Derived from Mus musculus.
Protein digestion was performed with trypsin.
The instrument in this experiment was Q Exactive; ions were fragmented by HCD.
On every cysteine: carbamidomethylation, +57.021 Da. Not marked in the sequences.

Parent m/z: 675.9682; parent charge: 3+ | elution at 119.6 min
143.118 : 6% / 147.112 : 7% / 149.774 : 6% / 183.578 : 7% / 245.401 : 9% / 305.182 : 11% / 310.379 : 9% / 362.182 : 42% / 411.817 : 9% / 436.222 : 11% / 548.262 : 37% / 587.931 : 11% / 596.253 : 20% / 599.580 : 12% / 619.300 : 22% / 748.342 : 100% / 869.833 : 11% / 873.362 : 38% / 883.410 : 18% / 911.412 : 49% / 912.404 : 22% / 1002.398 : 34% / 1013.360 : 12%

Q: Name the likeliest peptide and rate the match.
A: (pyro)-QLHWAEYIENYCMGTK - 99%

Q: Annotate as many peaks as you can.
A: y1 (147.112); y3 (305.182); b3 (362.182); y4 (436.222); b4 (548.262); y5 (596.253); b5 (619.300); b6 (748.342); y7 (873.362); a7 (883.410); b7 (911.412); y8 (1002.398)

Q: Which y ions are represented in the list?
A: y1, y3, y4, y5, y7 and y8.

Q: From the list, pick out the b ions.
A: b3, b4, b5, b6 and b7.

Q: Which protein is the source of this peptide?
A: Fatty acyl-CoA reductase 1 (Far1, Q922J9), residues 427 to 442.

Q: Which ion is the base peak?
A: m/z 748.342, ion b6, the first 6 residues (QLHWAE), charge 1+.